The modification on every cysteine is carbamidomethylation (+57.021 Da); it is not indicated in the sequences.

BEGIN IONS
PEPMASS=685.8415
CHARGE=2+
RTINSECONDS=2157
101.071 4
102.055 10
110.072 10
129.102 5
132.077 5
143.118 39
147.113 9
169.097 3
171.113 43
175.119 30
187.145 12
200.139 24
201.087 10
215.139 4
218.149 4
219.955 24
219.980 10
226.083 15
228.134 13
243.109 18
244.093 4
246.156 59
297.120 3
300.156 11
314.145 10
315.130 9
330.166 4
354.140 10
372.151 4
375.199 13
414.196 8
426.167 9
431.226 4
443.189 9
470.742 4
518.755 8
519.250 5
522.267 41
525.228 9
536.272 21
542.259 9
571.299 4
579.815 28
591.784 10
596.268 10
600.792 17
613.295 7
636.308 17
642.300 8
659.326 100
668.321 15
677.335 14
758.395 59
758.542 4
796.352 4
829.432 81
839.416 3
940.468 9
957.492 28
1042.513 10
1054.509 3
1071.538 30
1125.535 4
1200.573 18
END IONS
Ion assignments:
y5	659.33
y7	829.43
y6	758.40
y2	246.16
b2	171.11
y4	522.27
a2	143.12
y1	175.12
y9	1071.54
y8	957.49
y9²⁺	536.27
y10	1200.57
int NQ	243.11
y10²⁺	600.79
y11²⁺	636.31
int EN-H2O	226.08
prec-NH3²⁺	677.34
y3	375.20
b3	300.16
y10-H2O²⁺	591.78
int ENQ-H2O	354.14
int AE	201.09
b6-NH3	596.27
Imm-H	110.07
Imm-E	102.06
int NQA	314.15
b5-NH3	525.23
b5	542.26
int AENQ	443.19
y8-NH3	940.47
int AEN	315.13
y5-NH3	642.30
b4	414.20
b6	613.30
b10	1125.54
int EN	244.09
int ENQ	372.15
Imm-Q	101.07
int AEN-H2O	297.12
y9-NH3	1054.51
Peptide call: VAENQAVHFEAR
Certainty: very strong, 99%
Chemical formula: C59H91N19O19
Error: -3.9 ppm
Matched intensity: 79%
Bonds covered: 11 of 11
Species: Drosophila melanogaster
Order not fixed by the main ion series: none

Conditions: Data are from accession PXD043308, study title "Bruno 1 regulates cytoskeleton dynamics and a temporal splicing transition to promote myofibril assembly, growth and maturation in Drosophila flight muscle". This sample is of Drosophila melanogaster origin. Recorded for this sample: material: flight muscle. The sample was digested using trypsin. Fragmentation was carried out by HCD, with Q Exactive HF as the instrument.